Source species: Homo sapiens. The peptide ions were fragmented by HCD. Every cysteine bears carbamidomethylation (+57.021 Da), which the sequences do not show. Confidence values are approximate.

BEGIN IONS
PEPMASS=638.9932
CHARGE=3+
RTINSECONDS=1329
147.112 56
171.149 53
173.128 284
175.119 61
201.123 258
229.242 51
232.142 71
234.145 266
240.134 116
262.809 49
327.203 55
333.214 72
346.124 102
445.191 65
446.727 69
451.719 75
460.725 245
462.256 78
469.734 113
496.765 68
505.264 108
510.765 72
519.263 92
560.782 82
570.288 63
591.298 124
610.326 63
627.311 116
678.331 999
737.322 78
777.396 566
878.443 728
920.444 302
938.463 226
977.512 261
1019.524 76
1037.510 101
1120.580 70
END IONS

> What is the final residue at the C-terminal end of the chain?
Lysine, K.

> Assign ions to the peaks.
147.112 → y(1) +K
234.145 → y(2) +S
333.214 → y(3) +V
462.256 → y(4) +E
591.298 → y(5) +E
678.331 → y(6) +S
777.396 → y(7) +V
878.443 → y(8) +T
977.512 → y(9) +V
938.463 → b(8)
469.734 → b(8)++
1037.510 → b(9) +V
519.263 → b(9)++
240.134 → b(2)-H2O
920.444 → b(8)-H2O
460.725 → b(8)-H2O++
1019.524 → b(9)-H2O
1120.580 → b(10)-H2O
560.782 → b(10)-H2O++
610.326 → b(11)-H2O++
173.128 → int VT-CO
201.123 → int VT
346.124 → int SEE
445.191 → int VSEE

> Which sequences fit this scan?
EKLEHETAVTVSEEVSK (99%)

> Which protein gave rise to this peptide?
A-kinase anchor protein 12 (AKAP12, Q02952), residues 1356 to 1372.